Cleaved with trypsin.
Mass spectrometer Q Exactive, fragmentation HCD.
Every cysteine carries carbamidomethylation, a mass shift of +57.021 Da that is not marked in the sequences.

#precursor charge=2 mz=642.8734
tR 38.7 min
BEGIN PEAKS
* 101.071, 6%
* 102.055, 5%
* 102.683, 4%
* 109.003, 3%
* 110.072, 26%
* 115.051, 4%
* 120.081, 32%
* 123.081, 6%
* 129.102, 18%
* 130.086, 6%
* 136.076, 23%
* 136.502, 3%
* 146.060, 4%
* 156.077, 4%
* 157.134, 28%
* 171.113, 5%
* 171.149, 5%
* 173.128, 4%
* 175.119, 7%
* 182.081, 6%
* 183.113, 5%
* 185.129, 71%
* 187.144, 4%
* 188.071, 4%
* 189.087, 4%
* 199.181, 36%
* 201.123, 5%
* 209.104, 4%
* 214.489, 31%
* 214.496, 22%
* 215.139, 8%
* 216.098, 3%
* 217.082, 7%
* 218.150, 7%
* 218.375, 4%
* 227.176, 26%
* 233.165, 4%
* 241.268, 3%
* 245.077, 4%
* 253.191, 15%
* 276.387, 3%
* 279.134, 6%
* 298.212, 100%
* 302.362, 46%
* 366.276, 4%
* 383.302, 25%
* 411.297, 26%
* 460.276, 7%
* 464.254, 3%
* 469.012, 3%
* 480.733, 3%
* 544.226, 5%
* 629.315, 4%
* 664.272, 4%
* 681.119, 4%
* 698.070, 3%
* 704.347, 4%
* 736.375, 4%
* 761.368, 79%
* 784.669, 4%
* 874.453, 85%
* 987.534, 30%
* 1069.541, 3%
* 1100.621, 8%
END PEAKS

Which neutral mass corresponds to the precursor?
1283.732 Da, i.e. (m/z − 1.00728) × 2.

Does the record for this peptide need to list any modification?
No.

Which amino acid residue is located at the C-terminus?
Lysine, K.

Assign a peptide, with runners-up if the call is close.
LALILGEDEIAK (prob. 99%)

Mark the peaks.
102.055 = Imm-E; 129.102 = y1-H2O; 130.086 = y1-NH3; 157.134 = a2; 171.113 = LG internal; 185.129 = b2; 199.181 = LI-CO internal; 201.123 = y2-NH3; 217.082 = ED-CO internal; 218.150 = y2; 227.176 = LI internal; 245.077 = ED internal; 298.212 = b3; 383.302 = a4; 411.297 = b4; 460.276 = y4; 704.347 = y6; 761.368 = y7; 874.453 = y8; 987.534 = y9; 1100.621 = y10